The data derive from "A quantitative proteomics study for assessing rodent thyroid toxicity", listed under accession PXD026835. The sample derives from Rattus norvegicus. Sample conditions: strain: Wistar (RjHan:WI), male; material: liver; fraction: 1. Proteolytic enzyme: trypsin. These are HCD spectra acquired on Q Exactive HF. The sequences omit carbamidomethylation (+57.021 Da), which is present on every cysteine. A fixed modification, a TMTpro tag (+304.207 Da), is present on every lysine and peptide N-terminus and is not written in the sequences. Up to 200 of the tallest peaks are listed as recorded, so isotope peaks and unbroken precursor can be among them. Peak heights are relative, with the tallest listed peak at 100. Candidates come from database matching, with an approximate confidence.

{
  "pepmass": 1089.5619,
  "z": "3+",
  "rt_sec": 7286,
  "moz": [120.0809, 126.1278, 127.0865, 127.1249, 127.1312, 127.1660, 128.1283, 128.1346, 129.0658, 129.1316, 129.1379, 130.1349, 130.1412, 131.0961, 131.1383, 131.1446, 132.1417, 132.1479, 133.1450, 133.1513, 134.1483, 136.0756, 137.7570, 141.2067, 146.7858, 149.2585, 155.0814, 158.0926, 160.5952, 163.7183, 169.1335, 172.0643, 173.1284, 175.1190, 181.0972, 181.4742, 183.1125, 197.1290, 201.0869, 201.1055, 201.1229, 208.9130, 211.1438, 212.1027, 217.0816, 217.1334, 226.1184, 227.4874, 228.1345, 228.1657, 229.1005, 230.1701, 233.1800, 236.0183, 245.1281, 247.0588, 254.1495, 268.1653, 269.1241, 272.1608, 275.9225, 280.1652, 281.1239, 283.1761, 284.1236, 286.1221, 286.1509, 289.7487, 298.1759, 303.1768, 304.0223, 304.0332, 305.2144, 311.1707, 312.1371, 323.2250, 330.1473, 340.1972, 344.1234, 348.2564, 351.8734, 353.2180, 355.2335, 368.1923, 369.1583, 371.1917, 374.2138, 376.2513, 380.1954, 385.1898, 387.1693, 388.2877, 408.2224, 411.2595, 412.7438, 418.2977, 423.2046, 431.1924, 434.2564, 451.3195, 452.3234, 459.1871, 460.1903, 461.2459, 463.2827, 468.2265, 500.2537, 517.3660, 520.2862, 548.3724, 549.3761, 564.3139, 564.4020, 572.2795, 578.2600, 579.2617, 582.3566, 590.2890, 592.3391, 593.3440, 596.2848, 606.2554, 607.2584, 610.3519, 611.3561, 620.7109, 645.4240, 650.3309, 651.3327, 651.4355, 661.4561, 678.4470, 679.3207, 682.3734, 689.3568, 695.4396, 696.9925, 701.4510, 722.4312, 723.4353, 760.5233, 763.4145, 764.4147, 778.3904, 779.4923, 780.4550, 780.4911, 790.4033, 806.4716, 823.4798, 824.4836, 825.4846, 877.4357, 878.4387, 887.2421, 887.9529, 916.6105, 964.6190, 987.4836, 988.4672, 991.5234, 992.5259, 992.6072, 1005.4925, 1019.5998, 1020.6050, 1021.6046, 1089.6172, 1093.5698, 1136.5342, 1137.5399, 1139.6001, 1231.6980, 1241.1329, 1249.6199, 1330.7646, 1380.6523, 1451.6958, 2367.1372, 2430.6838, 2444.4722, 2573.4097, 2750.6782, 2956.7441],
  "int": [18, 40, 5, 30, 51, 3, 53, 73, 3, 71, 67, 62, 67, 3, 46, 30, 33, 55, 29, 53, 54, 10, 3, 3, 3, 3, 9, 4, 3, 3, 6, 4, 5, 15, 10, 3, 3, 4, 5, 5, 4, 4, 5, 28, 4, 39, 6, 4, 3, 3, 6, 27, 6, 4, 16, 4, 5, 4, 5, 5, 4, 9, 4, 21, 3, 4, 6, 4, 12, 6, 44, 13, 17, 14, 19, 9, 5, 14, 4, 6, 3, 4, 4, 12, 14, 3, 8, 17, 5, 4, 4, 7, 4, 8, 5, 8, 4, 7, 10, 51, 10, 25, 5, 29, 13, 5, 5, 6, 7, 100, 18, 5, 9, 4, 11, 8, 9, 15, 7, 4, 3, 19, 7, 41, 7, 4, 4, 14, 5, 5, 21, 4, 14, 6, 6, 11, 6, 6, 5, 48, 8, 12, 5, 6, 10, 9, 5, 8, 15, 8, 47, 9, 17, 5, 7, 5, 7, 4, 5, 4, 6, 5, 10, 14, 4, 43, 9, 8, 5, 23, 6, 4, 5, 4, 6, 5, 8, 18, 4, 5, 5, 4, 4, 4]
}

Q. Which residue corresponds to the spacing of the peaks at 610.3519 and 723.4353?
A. Subtraction gives 113.0834, which matches the residue mass of leucine or isoleucine (L/I) (113.0841).

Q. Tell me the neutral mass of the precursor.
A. Using (m/z − 1.00728) × 3, the mass is 3265.664 Da.

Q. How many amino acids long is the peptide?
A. 29 amino acid residues.

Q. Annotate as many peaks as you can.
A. 175.1190 -> y(1); 303.1768 -> y(2); 374.2138 -> y(3); 461.2459 -> y(4); 590.2890 -> y(5); 689.3568 -> y(6); 790.4033 -> y(7); 877.4357 -> y(8); 1005.4925 -> y(9); 1136.5342 -> y(10); 1249.6199 -> y(11); 1380.6523 -> y(12); 1451.6958 -> y(13); 376.2513 -> b(1); 463.2827 -> b(2); 610.3519 -> b(3); 723.4353 -> b(4); 824.4836 -> b(5); 1020.6050 -> b(7); 1231.6980 -> b(10); 1330.7646 -> b(11); 158.0926 -> y(1)-NH3; 286.1509 -> y(2)-NH3; 572.2795 -> y(5)-H2O; 987.4836 -> y(9)-H2O; 988.4672 -> y(9)-NH3; 592.3391 -> b(3)-H2O; 806.4716 -> b(5)-H2O; 348.2564 -> a(1); 582.3566 -> a(3); 695.4396 -> a(4); 992.6072 -> a(7); 212.1027 -> int. PGG; 254.1495 -> int. VPG; 272.1608 -> int. TVA; 280.1652 -> int. TPV-H2O; 286.1221 -> int. GPM; 298.1759 -> int. TPV; 311.1707 -> int. VPGG; 312.1371 -> int. PMT-H2O; 330.1473 -> int. PMT; 368.1923 -> int. PGGVG; 385.1898 -> int. VGPM; 387.1693 -> int. GPMT; 408.2224 -> int. PVPGG; 411.2595 -> int. ITPV; 500.2537 -> int. PMTVA; 120.0809 -> imm(F); 305.2144 -> tag ion; 126.1278 -> tag reporter; 127.1249 -> tag reporter; 127.1312 -> tag reporter; 128.1283 -> tag reporter; 128.1346 -> tag reporter; 129.1316 -> tag reporter; 129.1379 -> tag reporter; 130.1349 -> tag reporter; 130.1412 -> tag reporter; 131.1383 -> tag reporter; 131.1446 -> tag reporter; 132.1417 -> tag reporter; 132.1479 -> tag reporter; 133.1450 -> tag reporter; 133.1513 -> tag reporter; 134.1483 -> tag reporter; 593.3440 -> b(3)-H2O isotope; 611.3561 -> b(3) isotope; 825.4846 -> b(5) isotope; 878.4387 -> y(8) isotope; 1021.6046 -> b(7) isotope; 1137.5399 -> y(10) isotope

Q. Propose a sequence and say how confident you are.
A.
1) ASFITPVPGGVGPMTVAMLMQSTVESAQR (90%)

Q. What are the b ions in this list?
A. b1, b2, b3, b4, b5, b7, b10 and b11.

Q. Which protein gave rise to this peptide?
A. C-1-tetrahydrofolate synthase, cytoplasmic (Mthfd1, P27653), residues 265 to 293.

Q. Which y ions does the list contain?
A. y1, y2, y3, y4, y5, y6, y7, y8, y9, y10, y11, y12 and y13.

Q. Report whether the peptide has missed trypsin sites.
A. There are none.